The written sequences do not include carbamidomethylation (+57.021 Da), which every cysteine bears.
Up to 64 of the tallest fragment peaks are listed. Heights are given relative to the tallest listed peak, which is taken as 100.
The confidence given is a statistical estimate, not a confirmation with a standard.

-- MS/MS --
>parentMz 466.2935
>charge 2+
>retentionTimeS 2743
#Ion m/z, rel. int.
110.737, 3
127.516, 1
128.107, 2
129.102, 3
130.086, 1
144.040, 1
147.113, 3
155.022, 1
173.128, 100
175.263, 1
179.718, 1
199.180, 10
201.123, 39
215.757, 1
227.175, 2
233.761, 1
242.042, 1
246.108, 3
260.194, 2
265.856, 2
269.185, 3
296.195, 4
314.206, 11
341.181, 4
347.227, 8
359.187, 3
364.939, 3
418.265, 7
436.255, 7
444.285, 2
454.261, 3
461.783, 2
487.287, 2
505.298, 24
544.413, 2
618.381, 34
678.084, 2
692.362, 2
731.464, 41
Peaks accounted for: y1 +K at 147.113, y2 +I at 260.194, y3 +S at 347.227, y4 +A at 418.265, y5 +S at 505.298, y6 +L at 618.381, y7 +L at 731.464, b2 +SL at 201.123, b3 +L at 314.206, y1-H2O at 129.102, y1-NH3 at 130.086, y5-H2O at 487.287, b3-H2O at 296.195, a2 at 173.128, internal LL-CO at 199.180, internal LL at 227.175, internal SAS at 246.108
Ranking:
- SLLLSASIK (confident, 99%)
Mods: none; Molecular formula: C42H78N10O13; Monoisotopic mass: 930.5750 Da; Error: -2.7 ppm; Matched intensity: 86%; Cleavages seen: 7 of 8; From protein: E3 ubiquitin-protein ligase RNF220 (RNF220, Q5VTB9); Residues: 269-277; Organism: Homo sapiens; Order taken from the database: S1-L2

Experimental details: The sample is from Homo sapiens. The enzyme used for digestion was trypsin. Fragmentation by HCD.